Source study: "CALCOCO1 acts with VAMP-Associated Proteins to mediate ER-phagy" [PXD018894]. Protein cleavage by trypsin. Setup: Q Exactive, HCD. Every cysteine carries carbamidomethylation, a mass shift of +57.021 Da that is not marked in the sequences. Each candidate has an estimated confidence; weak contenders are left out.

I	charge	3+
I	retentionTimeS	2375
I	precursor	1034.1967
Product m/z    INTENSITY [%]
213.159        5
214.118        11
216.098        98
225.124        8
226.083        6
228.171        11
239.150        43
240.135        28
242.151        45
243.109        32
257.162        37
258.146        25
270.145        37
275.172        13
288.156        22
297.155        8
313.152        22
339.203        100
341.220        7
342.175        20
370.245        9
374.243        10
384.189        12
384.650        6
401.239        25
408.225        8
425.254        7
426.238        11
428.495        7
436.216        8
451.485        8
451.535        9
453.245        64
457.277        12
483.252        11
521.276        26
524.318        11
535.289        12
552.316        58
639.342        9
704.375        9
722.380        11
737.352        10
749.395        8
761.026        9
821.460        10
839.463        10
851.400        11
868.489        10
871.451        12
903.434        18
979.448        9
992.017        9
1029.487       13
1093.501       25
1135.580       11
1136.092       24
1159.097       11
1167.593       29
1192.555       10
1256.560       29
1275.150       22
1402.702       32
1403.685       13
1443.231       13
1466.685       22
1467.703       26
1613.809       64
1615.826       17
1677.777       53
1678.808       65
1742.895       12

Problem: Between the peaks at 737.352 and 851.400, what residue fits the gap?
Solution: The interval measures 114.048 and matches asparagine (N), residue mass 114.043.

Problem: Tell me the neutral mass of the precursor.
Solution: Computed: 3099.568 Da. Method: (m/z − 1.00728) × 3.

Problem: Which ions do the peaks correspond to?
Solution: 275.17 is y2+ +QK; 374.24 is y3+ +V; 521.28 is y4+ +M(ox); 737.35 is y6+ +TD; 851.40 is y7+ +N; 979.45 is y8+ +Q; 1093.50 is y9+ +N; 1256.56 is y10+ +Y; 1466.69 is y12+ +PL; 1677.78 is y14+ +PN; 903.43 is y15++ +K; 1167.59 is y20++; 1443.23 is y25++; 216.10 is b2+ +SQ; 313.15 is b3+ +P; 426.24 is b4+ +L; 257.16 is y2-H2O+; 258.15 is y2-NH3+; 457.28 is y4-CH4SO+; 1192.56 is y10-CH4SO+; 1402.70 is y12-CH4SO+; 871.45 is y15-CH4SO++; 1159.10 is y20-NH3++; 408.23 is b4-H2O+; 749.40 is b7-H2O+; 270.15 is internal VST-H2O; 288.16 is internal VST; 339.20 is internal QPL; 341.22 is internal VLQ; 342.18 is internal QNV; 370.25 is internal LQK; 401.24 is internal STVL; 453.25 is internal PLQN; 552.32 is internal PLQNV

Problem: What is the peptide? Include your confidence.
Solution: SQPLQNVSTVLQKPNPLYNQNTDM(ox)VQK, 0.99

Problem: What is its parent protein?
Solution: Isoform 2 of Clathrin interactor 1 (CLINT1, Q14677-2), residues 441 to 467.

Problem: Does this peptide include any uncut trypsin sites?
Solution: Zero missed sites.

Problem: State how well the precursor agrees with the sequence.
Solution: m/z (calc) = 1034.1959; error = +0.8 ppm.